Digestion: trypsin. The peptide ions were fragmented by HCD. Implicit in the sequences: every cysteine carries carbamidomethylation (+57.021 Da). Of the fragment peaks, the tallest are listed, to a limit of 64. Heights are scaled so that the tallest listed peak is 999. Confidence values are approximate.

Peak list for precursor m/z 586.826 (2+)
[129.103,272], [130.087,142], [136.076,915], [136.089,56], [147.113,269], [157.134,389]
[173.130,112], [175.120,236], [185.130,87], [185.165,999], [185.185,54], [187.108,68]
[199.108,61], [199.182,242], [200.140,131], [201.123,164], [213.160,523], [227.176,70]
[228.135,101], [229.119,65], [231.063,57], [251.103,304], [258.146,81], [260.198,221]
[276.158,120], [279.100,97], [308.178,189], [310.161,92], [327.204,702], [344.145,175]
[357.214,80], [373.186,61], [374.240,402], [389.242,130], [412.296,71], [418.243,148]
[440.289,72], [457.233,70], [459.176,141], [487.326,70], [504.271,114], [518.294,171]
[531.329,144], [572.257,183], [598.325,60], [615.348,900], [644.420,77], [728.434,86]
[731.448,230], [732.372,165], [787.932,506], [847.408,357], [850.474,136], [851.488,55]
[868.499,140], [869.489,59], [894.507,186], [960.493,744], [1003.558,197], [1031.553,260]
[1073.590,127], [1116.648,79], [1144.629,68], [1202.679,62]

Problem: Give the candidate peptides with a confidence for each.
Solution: VLLDDIDIEK (prob. 99%)

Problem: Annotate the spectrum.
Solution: 129.103 [y1-H2O]; 130.087 [y1-NH3]; 147.113 [y1]; 185.165 [a2]; 213.160 [b2]; 258.146 [y2-H2O]; 276.158 [y2]; 344.145 [internal-LDD]; 389.242 [y3]; 457.233 [internal-LLDD]; 459.176 [internal-DDID]; 504.271 [y4]; 732.372 [y6]; 847.408 [y7]; 960.493 [y8]; 1073.590 [y9]
Another precursor seems to contribute: ALSERPLTYLPTIER/3 at m/z 587.00, with 175.120 [y1]; 185.130 [b2]; 518.294 [y4]; 615.348 [y5]; 728.434 [y6]; 868.499 [b8]; 1031.553 [b9]; 1202.679 [y10]